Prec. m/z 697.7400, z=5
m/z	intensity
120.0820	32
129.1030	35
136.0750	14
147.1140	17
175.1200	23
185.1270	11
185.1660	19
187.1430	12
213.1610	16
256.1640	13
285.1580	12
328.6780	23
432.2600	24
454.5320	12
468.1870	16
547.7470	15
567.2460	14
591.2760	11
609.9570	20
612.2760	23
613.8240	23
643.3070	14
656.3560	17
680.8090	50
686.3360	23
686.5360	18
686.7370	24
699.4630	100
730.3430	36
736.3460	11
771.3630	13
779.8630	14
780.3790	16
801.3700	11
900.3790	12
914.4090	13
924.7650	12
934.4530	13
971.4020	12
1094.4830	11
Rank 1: SENHVFADAIGH[Carbamidomethyl]HIQNVVVHEGEHDSHGSIR, probability 35%; or SENHVFADAIGHH[Carbamidomethyl]IQNVVVHEGEHDSHGSIR, probability 35%
The fragments leave the site open.
Observed mass: 3483.664 Da
Assignments, taking the likeliest candidate: [(175.1200, "y1"), (432.2600, "y4"), (285.1580, "y5++"), (656.3560, "y6"), (328.6780, "y6++"), (771.3630, "y7"), (1094.4830, "y10"), (547.7470, "y10++"), (612.2760, "y11++"), (680.8090, "y12++"), (730.3430, "y13++"), (779.8630, "y14++"), (591.2760, "y16+++"), (468.1870, "b4"), (567.2460, "b5"), (900.3790, "b8"), (609.9570, "b16+++"), (185.1270, "AI internal"), (120.0820, "imm F")]

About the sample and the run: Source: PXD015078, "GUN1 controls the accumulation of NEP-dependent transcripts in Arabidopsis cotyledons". The specimen is from Arabidopsis thaliana. Recorded for this sample: strain: Col-0; genotype: wild type; material: seedlings (cotyledons); treatment: lincomycin; time: 6 days after sowing; extract: soluble protein fraction. Cleavage enzyme: trypsin. Acquisition was done on Q Exactive.